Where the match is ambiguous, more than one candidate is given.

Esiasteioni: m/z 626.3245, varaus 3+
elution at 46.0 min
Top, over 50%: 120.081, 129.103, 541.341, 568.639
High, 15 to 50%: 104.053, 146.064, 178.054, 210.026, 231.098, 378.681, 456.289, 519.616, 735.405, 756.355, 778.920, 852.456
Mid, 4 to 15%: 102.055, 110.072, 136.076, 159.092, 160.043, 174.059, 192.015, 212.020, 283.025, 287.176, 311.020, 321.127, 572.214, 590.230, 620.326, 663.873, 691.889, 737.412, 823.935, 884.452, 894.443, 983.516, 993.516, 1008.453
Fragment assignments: E immonium (102.055); M immonium (104.053); F immonium (120.081); a1 (146.064); b1 (174.059); y2 (231.098); b2 (321.127); y7(2+) (378.681); y15(3+) (519.616); y16(3+) (568.639); y13(2+) (691.889); y14(2+) (735.405); y7 (756.355); y15(2+) (778.920); b15(2+) (823.935); y16(2+) (852.456); y8 (884.452); b8 (894.443); y9 (983.516); b9 (993.516)
Interpretation: [Acetyl]-MFSSSAKIVKPNGEKPD
Match confidence: 0.99
Chemical formula: C82H133N21O27S
Calculated mass: 1875.9400 Da
Error: +6.2 ppm
Source protein: Small ribosomal subunit protein eS7 (RPS7, P62081)
Species: Homo sapiens
Observed mass: 1875.952 Da
Order not fixed by the main ion series: S5-I8, P11-K15, P16-D17

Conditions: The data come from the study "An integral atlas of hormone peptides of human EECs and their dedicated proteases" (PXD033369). organism=Homo sapiens. Conditions of this sample: genotype: wild type. Digestion protocol: none (no protease). Acquisition instrument: Orbitrap Exploris 480.